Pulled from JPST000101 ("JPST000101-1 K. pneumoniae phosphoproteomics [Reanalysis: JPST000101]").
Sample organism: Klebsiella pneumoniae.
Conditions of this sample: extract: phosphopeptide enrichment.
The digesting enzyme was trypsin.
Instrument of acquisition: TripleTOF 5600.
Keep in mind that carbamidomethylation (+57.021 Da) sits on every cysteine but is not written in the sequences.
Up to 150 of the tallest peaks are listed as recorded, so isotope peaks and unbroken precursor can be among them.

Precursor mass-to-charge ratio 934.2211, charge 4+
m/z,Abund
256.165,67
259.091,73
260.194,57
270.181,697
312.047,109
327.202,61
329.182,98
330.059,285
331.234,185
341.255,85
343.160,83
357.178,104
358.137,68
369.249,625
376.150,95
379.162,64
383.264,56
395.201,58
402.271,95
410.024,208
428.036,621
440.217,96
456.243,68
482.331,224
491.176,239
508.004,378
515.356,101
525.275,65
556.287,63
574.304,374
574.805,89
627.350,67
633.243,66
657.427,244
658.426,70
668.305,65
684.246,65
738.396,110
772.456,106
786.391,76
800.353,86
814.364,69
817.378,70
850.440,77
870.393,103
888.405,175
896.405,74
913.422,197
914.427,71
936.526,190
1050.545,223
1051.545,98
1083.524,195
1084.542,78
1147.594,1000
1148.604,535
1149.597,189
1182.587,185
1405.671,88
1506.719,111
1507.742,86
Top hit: AVVVIDENDQVVYSQLVNEITEEPDYDAALAALK, 90%
Chemical formula: C165H261N39O59
Mass error: -1.8 ppm
Cleavages seen: 15 of 33
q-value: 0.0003
Measured neutral mass: 3732.855 Da
Annotated peaks:
  260.194 y2
  331.234 y3
  402.271 y4
  515.356 y5
  657.427 y7
  772.456 y8
  1050.545 y10
  1147.594 y11
  574.304 y11 2+
  1405.671 y13
  1506.719 y14
  270.181 b3
  369.249 b4
  482.331 b5
  1083.524 b10
  1182.587 b11
  341.255 a4
  256.165 int AAL
  259.091 int EE
  327.202 int QVV
  329.182 int SQL
  343.160 int DQV
  357.178 int NEI
  358.137 int NDQ
  376.150 int PDY
  379.162 int YSQ
  456.243 int LVNE
  491.176 int PDYD
  574.805 y11 2+ 13C
  658.426 y7 13C
  1051.545 y10 13C
  1148.604 y11 13C